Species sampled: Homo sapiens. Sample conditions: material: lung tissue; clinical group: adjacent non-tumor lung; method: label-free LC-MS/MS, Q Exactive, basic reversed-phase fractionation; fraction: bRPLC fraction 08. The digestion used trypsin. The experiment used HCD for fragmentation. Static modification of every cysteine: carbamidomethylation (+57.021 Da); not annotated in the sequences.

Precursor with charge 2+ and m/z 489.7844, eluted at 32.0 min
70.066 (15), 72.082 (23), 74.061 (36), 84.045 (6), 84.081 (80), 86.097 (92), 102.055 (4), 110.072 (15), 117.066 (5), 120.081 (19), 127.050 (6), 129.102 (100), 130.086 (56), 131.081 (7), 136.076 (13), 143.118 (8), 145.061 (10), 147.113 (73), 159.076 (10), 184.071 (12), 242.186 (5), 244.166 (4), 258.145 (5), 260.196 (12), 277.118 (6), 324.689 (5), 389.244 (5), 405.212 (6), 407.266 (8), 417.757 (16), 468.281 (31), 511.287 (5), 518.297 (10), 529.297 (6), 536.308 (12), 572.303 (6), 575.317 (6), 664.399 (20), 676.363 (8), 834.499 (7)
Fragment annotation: y1-H2O 129.10, imm L/I 86.10, imm K-NH3 84.08, y1 147.11, y1-NH3 130.09, imm T 74.06, y5 664.40, imm F 120.08, y7++ 417.76, y4 536.31, y2 260.20, b2-H2O 184.07, y4-H2O 518.30, b1 145.06, y3 407.27, y7 834.50, b5 572.30, internal KEF 405.21, internal EF 277.12, imm E-H2O 84.05, y6++ 389.24, internal KE 258.15, a1 117.07, y2-H2O 242.19, imm E 102.06
Ranking:
#1 (carb)-TGLKEFLK | very strong
Modifications: carbamylation on the N-terminus
Molecular formula: C45H75N11O13
Theoretical neutral mass: 977.5546 Da
Cleavages seen: 7 of 7
Protein's organism: Homo sapiens
Order not shown by the fragments: none